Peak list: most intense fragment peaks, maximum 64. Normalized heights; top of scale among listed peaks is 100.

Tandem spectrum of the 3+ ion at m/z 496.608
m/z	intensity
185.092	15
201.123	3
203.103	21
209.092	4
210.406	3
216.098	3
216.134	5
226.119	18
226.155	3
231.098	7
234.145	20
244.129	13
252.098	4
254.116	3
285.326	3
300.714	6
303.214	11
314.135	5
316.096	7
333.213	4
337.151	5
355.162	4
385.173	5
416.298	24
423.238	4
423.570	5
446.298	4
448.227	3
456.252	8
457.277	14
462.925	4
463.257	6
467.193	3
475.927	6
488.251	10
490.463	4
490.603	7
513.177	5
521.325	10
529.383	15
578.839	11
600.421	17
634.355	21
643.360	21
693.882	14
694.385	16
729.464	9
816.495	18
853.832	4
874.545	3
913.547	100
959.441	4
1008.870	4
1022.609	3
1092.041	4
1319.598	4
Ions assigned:
ion	m/z
y2	303.214
y3	416.298
y4	529.383
y5	600.421
y5++	300.714
y6	729.464
y7	816.495
y8	913.547
y8++	457.277
y9++	521.325
y10++	578.839
y11++	643.360
y12++	693.882
y12+++	462.925
b2	203.103
b9	959.441
y11-H2O++	634.355
b2-H2O	185.092
b3-H2O	314.135
precursor-H2O+++	490.603
internal DK-CO	216.134
internal KP	226.155
internal TE	231.098
internal DK	244.129
internal PSEA	385.173
y12+++ 13C	463.257
y12++ 13C	694.385
Candidate: TTEDKPSEAILKR
Posterior probability: 99%
Modifications: none
Explained intensity: 72%
Backbone bonds with an ion: 11 of 12
Neutral mass: 1486.802 Da
Stretches of unproven order: K12-R13

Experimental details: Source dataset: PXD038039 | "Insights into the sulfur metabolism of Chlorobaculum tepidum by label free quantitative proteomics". The specimen is from Chlorobaculum tepidum TLS. Digestion: trypsin. Fragmentation mode: HCD.